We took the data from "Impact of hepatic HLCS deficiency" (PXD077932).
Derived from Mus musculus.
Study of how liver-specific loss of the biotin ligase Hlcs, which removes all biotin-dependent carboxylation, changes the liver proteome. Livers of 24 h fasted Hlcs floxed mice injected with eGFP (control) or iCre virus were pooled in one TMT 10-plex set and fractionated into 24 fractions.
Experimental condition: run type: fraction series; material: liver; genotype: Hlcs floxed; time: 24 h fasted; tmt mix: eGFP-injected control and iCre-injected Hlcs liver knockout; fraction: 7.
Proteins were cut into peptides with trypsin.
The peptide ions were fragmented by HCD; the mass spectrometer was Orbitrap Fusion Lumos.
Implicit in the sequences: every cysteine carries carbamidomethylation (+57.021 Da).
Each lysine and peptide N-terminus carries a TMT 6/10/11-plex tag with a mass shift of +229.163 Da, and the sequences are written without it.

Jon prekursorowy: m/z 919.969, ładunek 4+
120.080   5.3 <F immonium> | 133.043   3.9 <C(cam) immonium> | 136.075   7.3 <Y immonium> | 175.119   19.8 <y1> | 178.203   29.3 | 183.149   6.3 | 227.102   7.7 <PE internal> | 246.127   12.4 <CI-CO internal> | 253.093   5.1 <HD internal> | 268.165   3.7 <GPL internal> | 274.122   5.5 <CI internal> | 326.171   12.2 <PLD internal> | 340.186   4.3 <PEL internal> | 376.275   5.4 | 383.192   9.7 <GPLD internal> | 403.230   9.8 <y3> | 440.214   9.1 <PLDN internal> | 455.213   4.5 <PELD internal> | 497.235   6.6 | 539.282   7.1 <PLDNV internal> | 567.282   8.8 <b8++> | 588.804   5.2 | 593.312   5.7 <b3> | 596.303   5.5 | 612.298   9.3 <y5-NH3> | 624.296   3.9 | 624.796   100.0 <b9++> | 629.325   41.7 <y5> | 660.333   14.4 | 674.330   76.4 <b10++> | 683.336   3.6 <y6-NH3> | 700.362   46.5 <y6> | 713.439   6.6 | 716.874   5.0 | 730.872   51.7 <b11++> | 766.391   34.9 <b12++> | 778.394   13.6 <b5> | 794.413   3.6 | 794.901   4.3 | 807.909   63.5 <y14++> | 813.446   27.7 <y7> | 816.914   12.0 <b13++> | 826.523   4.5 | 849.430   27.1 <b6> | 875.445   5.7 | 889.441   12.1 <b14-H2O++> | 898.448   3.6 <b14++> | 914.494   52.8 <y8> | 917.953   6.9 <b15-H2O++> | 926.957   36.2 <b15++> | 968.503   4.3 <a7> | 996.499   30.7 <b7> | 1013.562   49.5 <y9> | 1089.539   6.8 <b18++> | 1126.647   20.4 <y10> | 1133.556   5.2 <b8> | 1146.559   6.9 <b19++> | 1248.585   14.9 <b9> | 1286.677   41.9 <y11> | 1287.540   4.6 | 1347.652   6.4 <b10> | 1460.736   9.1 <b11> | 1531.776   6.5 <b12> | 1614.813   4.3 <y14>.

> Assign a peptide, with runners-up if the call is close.
SFEANAFHDVLATYGPLDNVCIVTLAPELDR 0.99

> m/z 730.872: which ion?
The ion observed at m/z 730.872 is b11++. It represents the first 11 residues (SFEANAFHDVL), charge 2+.

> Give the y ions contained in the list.
y1, y3, y5, y6, y7, y8, y9, y10, y11 and y14.

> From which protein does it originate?
N-acetylglucosamine-6-phosphate deacetylase (Amdhd2, Q8JZV7), residues 162 to 192.

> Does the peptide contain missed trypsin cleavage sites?
None.